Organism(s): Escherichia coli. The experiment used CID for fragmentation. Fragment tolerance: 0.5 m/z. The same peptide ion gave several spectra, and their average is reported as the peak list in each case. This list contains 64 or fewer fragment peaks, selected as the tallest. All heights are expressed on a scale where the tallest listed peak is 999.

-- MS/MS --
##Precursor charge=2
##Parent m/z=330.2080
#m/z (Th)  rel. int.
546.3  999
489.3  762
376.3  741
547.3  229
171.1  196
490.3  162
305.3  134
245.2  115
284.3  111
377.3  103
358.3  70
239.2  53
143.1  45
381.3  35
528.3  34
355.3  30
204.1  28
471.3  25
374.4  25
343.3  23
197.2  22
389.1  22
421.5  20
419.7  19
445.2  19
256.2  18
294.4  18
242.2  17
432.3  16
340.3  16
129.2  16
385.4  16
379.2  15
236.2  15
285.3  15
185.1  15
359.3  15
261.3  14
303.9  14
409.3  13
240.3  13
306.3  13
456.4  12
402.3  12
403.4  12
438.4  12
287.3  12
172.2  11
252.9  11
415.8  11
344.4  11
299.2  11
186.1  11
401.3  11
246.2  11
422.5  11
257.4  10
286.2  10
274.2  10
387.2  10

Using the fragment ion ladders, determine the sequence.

Neutral mass 658.401 Da (precursor m/z 330.2080, 2+).

y ladder from the C-terminus, baseline water + proton = 19.018:
y2 204.1: +185.1 = a gap (could be A + N, or G + K/Q, in either order)
y3 305.3: +101.2 = T
y4 376.3: +71.0 = A
y5 489.3: +113.0 = L/I
y6 546.3: +57.0 = G
Intact peptide (MH+) less the final y ion: 113.1 = L/I

Beginning at a proton (1.007), read the b ions from the N-terminus:
b2 171.1: +170.1 = a gap (could be A + V, or G + L/I, in either order)
b3 284.3: +113.2 = L/I
b4 355.3: +71.0 = A
From the end of the b ladder to the whole peptide (MH+, less water): 286.1 = a gap of unknown composition

Sequence with mass gaps: LGLAT[185.1 Da]. Mass does not tell L from I, so L stands for either.

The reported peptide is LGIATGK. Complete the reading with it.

GK weighs 185.116, for the gap of 185.1.
Total: 658.401 Da calculated, 658.401 Da from the precursor.

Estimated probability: 99%
Peak labels: a2 143.1; b2 171.1; y2 204.1; y5(2+) 245.2; b3 284.3; y3 305.3; b4 355.3; y4-H2O 358.3; y4-H2O iso1 359.3; y4 376.3; y4 iso1 377.3; y5-H2O 471.3; y5 489.3; y5 iso1 490.3; y6-H2O 528.3; y6 546.3; y6 iso1 547.3